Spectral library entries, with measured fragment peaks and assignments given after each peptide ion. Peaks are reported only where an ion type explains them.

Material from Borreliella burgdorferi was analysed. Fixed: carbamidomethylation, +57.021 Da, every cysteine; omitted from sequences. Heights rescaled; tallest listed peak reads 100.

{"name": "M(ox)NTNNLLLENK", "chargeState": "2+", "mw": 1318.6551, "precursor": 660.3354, "mzs": [102.055,129.102,130.086,147.113,198.087,243.146,244.129,245.059,261.156,262.086,299.135,312.131,330.142,341.218,342.178,357.178,363.133,372.188,390.199,443.226,455.261,503.283,574.193,591.218,616.367,687.280,704.304,729.451,843.494,940.505,957.535,1040.572,1058.583,1172.630], "intensities": [7,100,16,29,21,9,22,22,76,47,11,9,12,9,20,5,12,46,38,11,8,72,10,5,44,13,14,18,17,8,30,8,22,6], "assignment": ["Imm-E","y1-H2O","y1-NH3","y1","b2-CH4SO","y2-H2O","y2-NH3","b2-NH3","y2","b2","b3-CH4SO","internal NTN-H2O","internal NTN","internal NLL","internal NNL","internal LEN","b3","y3-H2O","y3","internal TNNL","internal NNLL","y4","b5-NH3","b5","y5","b6-NH3","b6","y6","y7","y8-NH3","y8","y9-H2O","y9","y10"]}
Confidence in the match: firm, 99%

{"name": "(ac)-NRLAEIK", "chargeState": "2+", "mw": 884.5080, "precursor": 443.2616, "mzs": [84.081,86.096,87.055,101.107,102.055,129.102,130.086,147.113,157.061,242.187,260.197,460.278,573.362,712.436], "intensities": [100,36,2,7,2,76,25,39,4,2,11,15,10,3], "assignment": ["Imm-K-NH3","Imm-L/I","Imm-N","Imm-K","Imm-E","y1-H2O","y1-NH3","y1","b1","y2-H2O","y2","y4","y5","y6-NH3"]}
Confidence in the match: firm, 98%